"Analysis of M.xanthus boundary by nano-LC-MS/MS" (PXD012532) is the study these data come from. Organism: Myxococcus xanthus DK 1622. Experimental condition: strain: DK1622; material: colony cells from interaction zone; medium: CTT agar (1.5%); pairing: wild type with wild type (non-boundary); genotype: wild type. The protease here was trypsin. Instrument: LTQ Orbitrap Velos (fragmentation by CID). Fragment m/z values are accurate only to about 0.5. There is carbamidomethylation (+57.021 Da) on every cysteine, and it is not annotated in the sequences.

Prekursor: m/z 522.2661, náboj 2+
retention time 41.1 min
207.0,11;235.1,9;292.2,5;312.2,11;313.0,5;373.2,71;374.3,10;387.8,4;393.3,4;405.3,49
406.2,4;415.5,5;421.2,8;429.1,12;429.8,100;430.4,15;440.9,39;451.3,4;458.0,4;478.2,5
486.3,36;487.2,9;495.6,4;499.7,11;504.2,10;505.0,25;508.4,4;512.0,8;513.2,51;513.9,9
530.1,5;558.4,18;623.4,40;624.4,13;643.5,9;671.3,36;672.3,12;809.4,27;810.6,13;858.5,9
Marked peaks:
y3 +PTR 373.2
y4 +L 486.3
y5 +H 623.4
y5++ 312.2
y7 +GE 809.4
y7++ 405.3
y8++ +A 440.9
b2 +YA 235.1
b3 +G 292.2
b4 +E 421.2
b6 +HL 671.3
a2 207.0
parent-H2O++ 513.2
y3 isotope 374.3
y4 isotope 487.2
y5 isotope 624.4
b6 isotope 672.3
y7 isotope 810.6
Ranking:
#1 YAGEHLPTR [50%]
#2 YAGEHIPTR [50%]
Precursor neutral mass: 1042.518 Da